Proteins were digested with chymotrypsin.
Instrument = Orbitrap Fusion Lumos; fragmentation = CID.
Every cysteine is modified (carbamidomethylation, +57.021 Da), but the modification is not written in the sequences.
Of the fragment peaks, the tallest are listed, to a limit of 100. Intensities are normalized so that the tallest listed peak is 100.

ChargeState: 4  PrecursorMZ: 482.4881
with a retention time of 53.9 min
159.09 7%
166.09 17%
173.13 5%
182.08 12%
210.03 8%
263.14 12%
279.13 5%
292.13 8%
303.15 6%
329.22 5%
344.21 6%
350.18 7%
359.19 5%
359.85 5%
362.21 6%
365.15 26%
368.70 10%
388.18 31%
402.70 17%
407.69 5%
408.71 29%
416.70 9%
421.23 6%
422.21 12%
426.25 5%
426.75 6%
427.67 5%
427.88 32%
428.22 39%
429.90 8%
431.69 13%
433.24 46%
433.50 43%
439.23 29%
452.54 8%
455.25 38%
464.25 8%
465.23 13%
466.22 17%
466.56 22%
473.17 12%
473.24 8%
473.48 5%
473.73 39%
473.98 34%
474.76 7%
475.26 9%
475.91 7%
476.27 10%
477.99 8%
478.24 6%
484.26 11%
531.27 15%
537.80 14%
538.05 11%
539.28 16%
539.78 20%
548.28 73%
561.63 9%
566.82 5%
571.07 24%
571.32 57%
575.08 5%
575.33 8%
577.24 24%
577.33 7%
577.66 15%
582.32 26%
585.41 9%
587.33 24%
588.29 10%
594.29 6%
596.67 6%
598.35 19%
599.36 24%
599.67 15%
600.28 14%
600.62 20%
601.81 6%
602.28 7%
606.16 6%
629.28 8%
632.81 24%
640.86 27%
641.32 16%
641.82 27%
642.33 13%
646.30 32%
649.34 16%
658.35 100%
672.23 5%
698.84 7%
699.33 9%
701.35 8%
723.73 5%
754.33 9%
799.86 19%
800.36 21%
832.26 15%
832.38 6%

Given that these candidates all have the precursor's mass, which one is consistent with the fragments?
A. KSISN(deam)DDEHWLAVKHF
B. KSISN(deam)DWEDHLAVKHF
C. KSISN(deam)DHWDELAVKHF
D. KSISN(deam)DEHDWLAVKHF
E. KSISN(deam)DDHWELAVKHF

Answer: B

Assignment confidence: highly likely
Matched peaks:
y1+	166.09
y2+	303.15
y7++	426.25
y9++	548.28
y10++	641.32
y10+++	427.88
y11++	698.84
y11+++	466.22
y13++	799.86
y15+++	600.28
b3+	329.22
b5+	531.27
b6+	646.30
b7+	832.38
b7++	416.70
b12++	699.33
y8-H2O++	474.76
y9-H2O++	539.28
y9-NH3++	539.78
y10-NH3++	632.81
b6-NH3+	629.28
b7-H2O++	407.69
p-H2O++++	477.99
p-NH3++++	478.24
imm(W)	159.09
y10+++ iso1	428.22
y11+++ iso1	466.56
y15+++ iso1	600.62
y13++ iso1	800.36